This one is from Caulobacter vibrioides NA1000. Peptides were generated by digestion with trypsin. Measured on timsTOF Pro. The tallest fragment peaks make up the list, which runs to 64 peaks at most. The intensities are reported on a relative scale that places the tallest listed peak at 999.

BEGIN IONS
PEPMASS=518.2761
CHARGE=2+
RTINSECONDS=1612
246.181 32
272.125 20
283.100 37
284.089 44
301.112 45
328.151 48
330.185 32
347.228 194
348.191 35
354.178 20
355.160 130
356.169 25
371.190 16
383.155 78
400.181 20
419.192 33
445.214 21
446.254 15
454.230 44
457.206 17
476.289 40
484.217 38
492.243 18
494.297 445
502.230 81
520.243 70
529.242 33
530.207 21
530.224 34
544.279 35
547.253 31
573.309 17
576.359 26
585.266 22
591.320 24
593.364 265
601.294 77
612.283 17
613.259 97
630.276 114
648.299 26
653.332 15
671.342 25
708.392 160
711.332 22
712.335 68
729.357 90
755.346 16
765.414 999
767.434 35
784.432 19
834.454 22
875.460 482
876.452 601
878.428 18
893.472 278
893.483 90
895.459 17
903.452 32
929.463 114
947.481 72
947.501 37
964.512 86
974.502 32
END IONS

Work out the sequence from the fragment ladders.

The uncharged mass of the precursor at m/z 518.2761 (2+) is 1034.538 Da.

Stepping through the y ions from the C-terminus, beginning from water plus a proton (19.018):
y2 246.181: +227.163 = a gap (could be K + V, in either order)
y3 347.228: +101.047 = T
y4 494.297: +147.069 = F
y5 593.364: +99.067 = V
y6 708.392: +115.028 = D
y7 765.414: +57.022 = G
y8 893.472: +128.058 = Q
y9 964.512: +71.040 = A
Interval from the last y ion to the full peptide (MH+): 71.03 = A

These singly charged ions give only part of the sequence: AAQGDVFT[227.163 Da].

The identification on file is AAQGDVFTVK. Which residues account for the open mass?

227.163 = VK (calculated 227.163)
Total: 1034.540 Da calculated, 1034.538 Da from the precursor.

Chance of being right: 0.99
Ions assigned:
- y7, 765.41
- y8-NH3, 876.45
- y8-H2O, 875.46
- y4, 494.30
- y8, 893.47
- y5, 593.36
- y3, 347.23
- y6, 708.39
- y9, 964.51
- y9-NH3, 947.48
- QGD internal, 301.11
- y4-H2O, 476.29
- VFT internal, 348.19
- GDVF internal, 419.19
- y2, 246.18
- QGDV internal, 400.18
- GDV internal, 272.13